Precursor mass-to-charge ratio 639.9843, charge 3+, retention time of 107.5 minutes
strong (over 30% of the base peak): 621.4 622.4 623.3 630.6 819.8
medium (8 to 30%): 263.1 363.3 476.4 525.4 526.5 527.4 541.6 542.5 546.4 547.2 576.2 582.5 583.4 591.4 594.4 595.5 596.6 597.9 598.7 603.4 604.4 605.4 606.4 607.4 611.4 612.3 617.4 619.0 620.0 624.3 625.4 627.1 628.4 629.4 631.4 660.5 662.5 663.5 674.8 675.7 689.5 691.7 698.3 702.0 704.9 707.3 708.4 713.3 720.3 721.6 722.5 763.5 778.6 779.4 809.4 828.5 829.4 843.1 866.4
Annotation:
- 363.3: y(3) +ESK
- 476.4: y(4) +L
- 809.4: y(6) +FW
- 866.4: y(7) +G
- 606.4: y(10)++ +EDT
- 828.5: y(14)++
- 263.1: b(2) +VY
- 707.3: b(6)
- 778.6: b(13)++
- 843.1: b(14)++ +E
Likeliest peptide: VYLSMLEDTGFWLESK, 99%
Mods: none
Molecular formula: C89H132N18O27S
Calculated mass: 1916.9230 Da
Error: +4.2 ppm
Protein match: Condensin-2 complex subunit G2 (NCAPG2, Q86XI2)
Position in protein: 842-857

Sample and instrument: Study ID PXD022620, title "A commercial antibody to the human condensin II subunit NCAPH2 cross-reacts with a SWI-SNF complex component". Sample from Homo sapiens. The peptides result from digestion with trypsin. Fragmentation used: CID. MS2 resolution: low (0.5 m/z tolerance).